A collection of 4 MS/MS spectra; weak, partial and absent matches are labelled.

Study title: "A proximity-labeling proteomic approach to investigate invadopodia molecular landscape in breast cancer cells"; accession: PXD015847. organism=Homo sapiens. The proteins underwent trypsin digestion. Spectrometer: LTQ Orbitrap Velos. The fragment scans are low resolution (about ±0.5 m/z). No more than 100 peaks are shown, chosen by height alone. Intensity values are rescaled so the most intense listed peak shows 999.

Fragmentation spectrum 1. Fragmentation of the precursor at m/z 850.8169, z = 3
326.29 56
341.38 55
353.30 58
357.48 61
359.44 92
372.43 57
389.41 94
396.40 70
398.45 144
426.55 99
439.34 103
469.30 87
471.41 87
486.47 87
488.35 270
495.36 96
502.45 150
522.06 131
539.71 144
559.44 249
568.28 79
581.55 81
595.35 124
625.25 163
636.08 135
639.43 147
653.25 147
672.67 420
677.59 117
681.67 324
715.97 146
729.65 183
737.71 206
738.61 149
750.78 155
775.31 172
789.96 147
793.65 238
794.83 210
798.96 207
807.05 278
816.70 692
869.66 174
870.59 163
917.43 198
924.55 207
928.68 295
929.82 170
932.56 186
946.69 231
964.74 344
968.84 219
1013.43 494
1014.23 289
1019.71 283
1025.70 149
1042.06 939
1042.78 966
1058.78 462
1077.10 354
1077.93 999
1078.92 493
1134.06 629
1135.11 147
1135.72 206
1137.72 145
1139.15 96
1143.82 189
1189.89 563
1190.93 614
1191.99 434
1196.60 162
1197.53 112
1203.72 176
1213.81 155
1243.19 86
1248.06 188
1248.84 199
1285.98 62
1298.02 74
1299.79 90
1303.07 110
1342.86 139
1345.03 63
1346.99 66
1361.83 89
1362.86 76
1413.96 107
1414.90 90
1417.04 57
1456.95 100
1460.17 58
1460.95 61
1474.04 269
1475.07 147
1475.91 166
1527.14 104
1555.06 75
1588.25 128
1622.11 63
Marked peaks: y3 at 389.41, y4 at 502.45, y6 at 729.65, y7 at 816.70, y9 at 1058.78, y10 at 1189.89, y11 at 1303.07, y12 at 1417.04, y13 at 1474.04, y13²⁺ at 737.71, y18²⁺ at 1013.43, y19²⁺ at 1042.06, y20²⁺ at 1077.10, y21²⁺ at 1134.06, y22²⁺ at 1190.93, b3 at 398.45, b8²⁺ at 426.55, b10²⁺ at 539.71, b11²⁺ at 568.28, b12 at 1248.84, b12²⁺ at 625.25, b13²⁺ at 681.67, b15 at 1622.11, b18²⁺ at 968.84, y3-NH3 at 372.43, y11-NH3 at 1285.98, y13-NH3 at 1456.95, b9-H2O at 946.69, b13-NH3 at 1345.03, b13-H2O²⁺ at 672.67, b9 or y17²⁺ at 964.74, y13 13C at 1475.07
Peptide call: (+42.01)-KNLAGPVEIIGNIMEISNLLNKK
Estimated confidence: 0.75

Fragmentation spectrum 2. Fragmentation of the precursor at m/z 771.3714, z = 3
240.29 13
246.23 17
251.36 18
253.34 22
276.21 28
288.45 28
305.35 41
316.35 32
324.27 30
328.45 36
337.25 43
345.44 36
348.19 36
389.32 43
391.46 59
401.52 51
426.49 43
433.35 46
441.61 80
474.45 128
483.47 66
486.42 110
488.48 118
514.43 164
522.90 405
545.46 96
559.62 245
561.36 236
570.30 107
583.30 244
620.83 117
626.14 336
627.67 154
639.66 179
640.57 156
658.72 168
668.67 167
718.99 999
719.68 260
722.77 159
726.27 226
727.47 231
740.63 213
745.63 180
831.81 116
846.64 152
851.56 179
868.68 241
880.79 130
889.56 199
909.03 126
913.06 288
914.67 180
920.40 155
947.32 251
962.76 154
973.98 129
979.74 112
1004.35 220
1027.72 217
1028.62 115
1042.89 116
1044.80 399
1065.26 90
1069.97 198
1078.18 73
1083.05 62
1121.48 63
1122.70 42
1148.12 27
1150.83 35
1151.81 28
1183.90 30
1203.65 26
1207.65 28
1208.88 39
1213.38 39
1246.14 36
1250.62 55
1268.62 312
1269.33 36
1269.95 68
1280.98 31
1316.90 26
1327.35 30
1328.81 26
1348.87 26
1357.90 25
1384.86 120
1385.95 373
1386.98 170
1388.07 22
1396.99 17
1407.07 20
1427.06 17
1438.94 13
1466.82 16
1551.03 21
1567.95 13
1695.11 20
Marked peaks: y3 at 401.52, y4 at 488.48, y5 at 559.62, y6 at 745.63, y7 at 846.64, y8²⁺ at 474.45, y9 at 1044.80, y9²⁺ at 522.90, b6 at 851.56, b6²⁺ at 426.49, b9²⁺ at 570.30, b10 at 1268.62, b12 at 1466.82, b13 at 1567.95, b15²⁺ at 913.06, b18²⁺ at 1069.97, y9-NH3 at 1027.72, y12-NH3 at 1357.90, b9-H2O²⁺ at 561.36, b10-H2O at 1250.62, b10-H2O²⁺ at 626.14, b14-H2O²⁺ at 868.68, b17-H2O²⁺ at 1004.35, y13-H2O²⁺ or b5 at 722.77, y9-NH3 13C at 1028.62
Peptide call: (+27.99)-VFHYFESNSEPTTWASIIR
Estimated confidence: 0.80

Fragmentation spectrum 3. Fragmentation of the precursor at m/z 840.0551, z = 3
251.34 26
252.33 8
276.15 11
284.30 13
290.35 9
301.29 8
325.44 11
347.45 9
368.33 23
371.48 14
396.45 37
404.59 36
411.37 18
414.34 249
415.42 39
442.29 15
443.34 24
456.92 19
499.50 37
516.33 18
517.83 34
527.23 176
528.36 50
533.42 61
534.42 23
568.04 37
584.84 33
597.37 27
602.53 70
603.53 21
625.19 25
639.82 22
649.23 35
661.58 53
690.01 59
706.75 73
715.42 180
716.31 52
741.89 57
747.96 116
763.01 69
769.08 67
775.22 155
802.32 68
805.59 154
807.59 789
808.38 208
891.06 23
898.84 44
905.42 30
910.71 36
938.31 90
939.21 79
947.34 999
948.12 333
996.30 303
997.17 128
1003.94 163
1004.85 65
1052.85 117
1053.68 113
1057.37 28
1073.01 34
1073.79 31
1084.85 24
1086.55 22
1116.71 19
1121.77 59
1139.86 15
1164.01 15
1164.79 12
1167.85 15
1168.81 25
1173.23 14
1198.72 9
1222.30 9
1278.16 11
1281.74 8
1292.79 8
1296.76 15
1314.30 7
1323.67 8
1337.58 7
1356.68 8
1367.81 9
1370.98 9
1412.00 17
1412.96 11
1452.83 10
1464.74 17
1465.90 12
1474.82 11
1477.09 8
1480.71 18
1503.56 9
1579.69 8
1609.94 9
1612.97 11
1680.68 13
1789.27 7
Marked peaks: y6 at 715.42, y9 at 996.30, y10²⁺ at 527.23, y14²⁺ at 741.89, b13²⁺ at 690.01, b19²⁺ at 938.31, b22²⁺ at 1086.55, b4-H2O at 414.34, b4-H2O 13C at 415.42, y6 13C at 716.31, y9 13C at 997.17
Peptide call: NVMSAFGLTDDQVSGPPSAPAED(+57.02)R
Estimated confidence: 0.30
Not ruled out: NVMSAFGLTDDQVSGPPSAPAE(+57.02)DR, probability 0.10
The peaks do not settle the modification site.

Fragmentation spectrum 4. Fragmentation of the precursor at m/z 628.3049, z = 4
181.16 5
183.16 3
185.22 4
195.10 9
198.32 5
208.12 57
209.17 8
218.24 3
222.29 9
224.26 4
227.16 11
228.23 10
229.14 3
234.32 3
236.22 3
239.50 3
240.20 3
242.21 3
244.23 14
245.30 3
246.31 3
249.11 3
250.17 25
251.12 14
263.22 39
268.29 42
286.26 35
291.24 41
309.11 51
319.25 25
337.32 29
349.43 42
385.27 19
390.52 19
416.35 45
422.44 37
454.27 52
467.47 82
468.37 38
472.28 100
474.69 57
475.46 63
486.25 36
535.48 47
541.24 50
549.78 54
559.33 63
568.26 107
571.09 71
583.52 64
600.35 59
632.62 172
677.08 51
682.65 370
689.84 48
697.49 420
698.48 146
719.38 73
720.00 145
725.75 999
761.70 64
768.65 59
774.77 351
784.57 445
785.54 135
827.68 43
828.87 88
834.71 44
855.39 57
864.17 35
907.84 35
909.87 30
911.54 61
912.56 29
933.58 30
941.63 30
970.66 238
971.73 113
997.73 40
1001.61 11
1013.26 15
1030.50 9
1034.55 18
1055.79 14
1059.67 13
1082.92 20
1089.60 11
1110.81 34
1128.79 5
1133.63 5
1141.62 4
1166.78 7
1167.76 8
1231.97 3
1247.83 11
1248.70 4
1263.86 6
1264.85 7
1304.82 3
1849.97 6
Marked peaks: y6 at 697.49, y6²⁺ at 349.43, y9²⁺ at 535.48, y11²⁺ at 632.62, y18³⁺ at 682.65, y19³⁺ at 725.75, y20³⁺ at 774.77, b2 at 337.32, y2-NH3 at 286.26, y15-H2O³⁺ at 568.26, b2-H2O at 319.25, a2 at 309.11, y6 13C at 698.48
Peptide call: (+42.01)-FFEARPEDVNPPKEDYGSSKR
Estimated confidence: 0.80